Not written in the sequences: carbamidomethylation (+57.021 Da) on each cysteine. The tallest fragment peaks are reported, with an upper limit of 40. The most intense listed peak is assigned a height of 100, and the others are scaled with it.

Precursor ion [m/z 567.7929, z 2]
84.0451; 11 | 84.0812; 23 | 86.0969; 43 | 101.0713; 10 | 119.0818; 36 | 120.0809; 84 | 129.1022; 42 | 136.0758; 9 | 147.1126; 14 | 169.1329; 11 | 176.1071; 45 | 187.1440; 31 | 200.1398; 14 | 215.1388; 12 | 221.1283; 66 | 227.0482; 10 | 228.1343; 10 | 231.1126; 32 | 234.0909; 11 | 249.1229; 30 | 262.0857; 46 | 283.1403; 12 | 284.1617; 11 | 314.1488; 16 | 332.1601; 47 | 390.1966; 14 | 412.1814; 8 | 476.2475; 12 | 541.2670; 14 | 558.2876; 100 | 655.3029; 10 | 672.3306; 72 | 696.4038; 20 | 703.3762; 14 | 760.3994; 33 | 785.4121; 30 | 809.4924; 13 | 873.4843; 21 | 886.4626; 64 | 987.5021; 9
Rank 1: FTTINPANEK (confidence 0.99)
Modifications: none; Explained intensity: 70%; Bonds covered: 7 of 9; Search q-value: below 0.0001; From protein: Aldehyde dehydrogenase domain-containing protein (100119724, A0A7M7QAD0); Protein's organism: Nasonia vitripennis; Precursor neutral mass: 1133.571 Da; Order not shown by the fragments: P6-A7, N8-E9
Marked peaks:
84.0451; 11 "immonium E-H2O" | 84.0812; 23 "immonium K-NH3" | 86.0969; 43 "immonium L/I" | 101.0713; 10 "none" | 119.0818; 36 "none" | 120.0809; 84 "immonium F" | 129.1022; 42 "y_1-H2O" | 136.0758; 9 "none" | 147.1126; 14 "y_1" | 169.1329; 11 "none" | 176.1071; 45 "none" | 187.1440; 31 "int TI-CO" | 200.1398; 14 "int IN-CO" | 215.1388; 12 "int TI" | 221.1283; 66 "a_2" | 227.0482; 10 "none" | 228.1343; 10 "int IN" | 231.1126; 32 "b_2-H2O" | 234.0909; 11 "none" | 249.1229; 30 "b_2" | 262.0857; 46 "none" | 283.1403; 12 "int NPA" | 284.1617; 11 "none" | 314.1488; 16 "none" | 332.1601; 47 "b_3-H2O" | 390.1966; 14 "y_3" | 412.1814; 8 "int PANE" | 476.2475; 12 "none" | 541.2670; 14 "none" | 558.2876; 100 "y_5" | 655.3029; 10 "y_6-NH3" | 672.3306; 72 "y_6" | 696.4038; 20 "none" | 703.3762; 14 "none" | 760.3994; 33 "none" | 785.4121; 30 "y_7" | 809.4924; 13 "none" | 873.4843; 21 "none" | 886.4626; 64 "y_8" | 987.5021; 9 "y_9"

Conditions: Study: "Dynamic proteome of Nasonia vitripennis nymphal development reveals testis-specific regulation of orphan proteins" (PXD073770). The biological material was derived from Nasonia vitripennis. Cleaved with trypsin. The mass spectrometer was Q Exactive HF.